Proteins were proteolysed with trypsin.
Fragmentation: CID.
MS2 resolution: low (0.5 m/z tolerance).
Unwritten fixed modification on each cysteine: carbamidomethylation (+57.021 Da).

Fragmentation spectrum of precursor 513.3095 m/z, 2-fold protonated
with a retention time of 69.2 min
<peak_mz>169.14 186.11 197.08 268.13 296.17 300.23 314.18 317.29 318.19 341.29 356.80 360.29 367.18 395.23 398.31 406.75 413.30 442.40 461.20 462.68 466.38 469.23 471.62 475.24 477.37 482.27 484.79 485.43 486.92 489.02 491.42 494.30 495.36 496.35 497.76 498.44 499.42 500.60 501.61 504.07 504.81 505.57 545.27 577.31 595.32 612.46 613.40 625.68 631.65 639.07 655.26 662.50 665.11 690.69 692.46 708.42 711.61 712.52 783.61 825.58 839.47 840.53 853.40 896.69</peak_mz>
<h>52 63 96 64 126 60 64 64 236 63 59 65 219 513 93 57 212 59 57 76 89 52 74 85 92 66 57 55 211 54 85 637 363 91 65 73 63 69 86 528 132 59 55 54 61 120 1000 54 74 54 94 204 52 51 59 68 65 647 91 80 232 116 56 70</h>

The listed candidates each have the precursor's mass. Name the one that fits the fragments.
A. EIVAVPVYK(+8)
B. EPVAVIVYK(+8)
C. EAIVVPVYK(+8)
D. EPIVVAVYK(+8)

EAIVVPVYK(+8), listed as C. Ion types: b and y; matched: 6 for A, 4 for B, 9 for C and 3 for D.

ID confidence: 99%
Ions assigned:
ion	m/z
b_3-18	296.17
y_2-18	300.23
b_3	314.18
y_2	318.19
b_4-18	395.23
b_4	413.30
b_5-18	494.30
parent-18^2	504.07
y_5	613.40
b_7	708.42
y_6	712.52
y_7	825.58
b_8-18	853.40
y_8	896.69